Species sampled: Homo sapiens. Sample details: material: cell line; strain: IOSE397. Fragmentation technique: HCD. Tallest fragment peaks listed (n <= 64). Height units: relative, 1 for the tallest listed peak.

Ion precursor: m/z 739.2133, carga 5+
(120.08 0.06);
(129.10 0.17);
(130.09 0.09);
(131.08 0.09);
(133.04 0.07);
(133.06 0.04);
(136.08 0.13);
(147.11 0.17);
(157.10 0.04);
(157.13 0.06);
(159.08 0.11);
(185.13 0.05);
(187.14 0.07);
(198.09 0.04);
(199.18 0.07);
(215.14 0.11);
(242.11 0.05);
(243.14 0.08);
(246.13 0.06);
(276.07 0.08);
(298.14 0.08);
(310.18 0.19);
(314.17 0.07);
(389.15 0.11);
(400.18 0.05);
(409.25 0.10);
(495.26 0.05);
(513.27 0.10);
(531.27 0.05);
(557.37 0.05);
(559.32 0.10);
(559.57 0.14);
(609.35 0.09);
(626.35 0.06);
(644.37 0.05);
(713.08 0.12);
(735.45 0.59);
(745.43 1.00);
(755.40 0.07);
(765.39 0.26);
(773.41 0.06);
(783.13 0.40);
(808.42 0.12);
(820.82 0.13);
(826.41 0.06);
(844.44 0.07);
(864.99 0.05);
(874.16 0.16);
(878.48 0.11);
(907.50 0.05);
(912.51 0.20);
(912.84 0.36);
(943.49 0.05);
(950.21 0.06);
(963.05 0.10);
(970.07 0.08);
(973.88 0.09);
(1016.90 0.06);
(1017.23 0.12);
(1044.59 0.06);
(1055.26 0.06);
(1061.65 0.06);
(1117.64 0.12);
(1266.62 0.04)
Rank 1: ASGTTLLEALDC[Carbamidomethyl]ILPPTRPTDKPLRLPLQDVYK [near certain]
Modified residues: carbamidomethylation on C12; Calculated monoisotopic mass: 3691.0019 Da; Mass error: +7.6 ppm; Order taken from the database: A1-S2, G3-L6, P16-T17, R18-D21, K22-D30
Ions assigned:
129.10: y1-H2O
130.09: y1-NH3
131.08: a2
133.04: Imm-C(cam)
136.08: Imm-Y
147.11: y1
157.13: int. AL-CO
159.08: b2
185.13: int. AL
187.14: int. TL-CO
198.09: b3-H2O
215.14: int. TL
243.14: int. LE
276.07: int. DC[Carbamidomethyl]
310.18: y2
314.17: int. LEA
389.15: int. LDC[Carbamidomethyl]
400.18: b5-H2O
409.25: y3
513.27: b6-H2O
531.27: b6
626.35: b7-H2O
644.37: b7
713.08: y18(3+)
735.45: y12(2+)
745.43: y19(3+)
755.40: b8-H2O
773.41: b8
783.13: y20(3+)
820.82: y21(3+)
844.44: b9
874.16: y22(3+)
912.51: y23(3+)
912.84: y23(3+)+i
970.07: y16(2+)
973.88: y25(3+)
1016.90: y26(3+)
1017.23: y26(3+)+i
1117.64: y19(2+)